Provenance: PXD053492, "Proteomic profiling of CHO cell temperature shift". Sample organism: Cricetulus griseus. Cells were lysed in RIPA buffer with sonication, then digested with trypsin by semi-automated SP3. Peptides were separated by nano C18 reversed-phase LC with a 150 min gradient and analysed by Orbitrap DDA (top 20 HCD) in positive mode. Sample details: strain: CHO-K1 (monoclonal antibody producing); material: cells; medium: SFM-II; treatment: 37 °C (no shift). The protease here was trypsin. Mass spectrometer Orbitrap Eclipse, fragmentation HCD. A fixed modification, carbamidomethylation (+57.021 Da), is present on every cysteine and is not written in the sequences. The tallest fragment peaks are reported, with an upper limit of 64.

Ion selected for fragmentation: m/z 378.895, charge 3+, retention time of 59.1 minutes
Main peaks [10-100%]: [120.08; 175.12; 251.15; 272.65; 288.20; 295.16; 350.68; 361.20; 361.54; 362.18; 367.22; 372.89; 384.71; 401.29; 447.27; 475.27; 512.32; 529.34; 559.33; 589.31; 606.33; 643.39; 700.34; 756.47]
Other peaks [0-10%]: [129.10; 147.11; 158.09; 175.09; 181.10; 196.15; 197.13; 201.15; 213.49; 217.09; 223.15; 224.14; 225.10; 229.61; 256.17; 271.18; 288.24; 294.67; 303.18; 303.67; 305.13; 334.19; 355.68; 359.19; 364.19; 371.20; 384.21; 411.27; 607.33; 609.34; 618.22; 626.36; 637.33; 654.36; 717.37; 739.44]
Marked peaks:
- 175.12: y1 +R
- 288.20: y2 +I
- 401.29: y3 +L
- 529.34: y4 +Q
- 643.39: y5 +N
- 756.47: y6 +L
- 447.27: y7^2 +H
- 606.33: b5
- 303.67: b5^2
- 158.09: y1-NH3
- 271.18: y2-NH3
- 512.32: y4-NH3
- 626.36: y5-NH3
- 739.44: y6-NH3
- 224.14: b2-H2O
- 361.20: b3-H2O
- 362.18: b3-NH3
- 181.10: b3-H2O^2
- 475.27: b4-NH3
- 589.31: b5-NH3
- 294.67: b5-H2O^2
- 295.16: b5-NH3^2
- 717.37: b6-NH3
- 372.89: prec-H2O^3
- 223.15: int. LH-CO
- 251.15: int. LH
Sequence: QLHLNQLIR
ID confidence: firm
Molecular formula: C50H87N17O13; Bond coverage: 7 of 8; Protein match: DNA replication licensing factor MCM2 (Mcm2, G3H7V9); Residues: 300-308; Organism: Cricetulus griseus; Observed mass: 1133.663 Da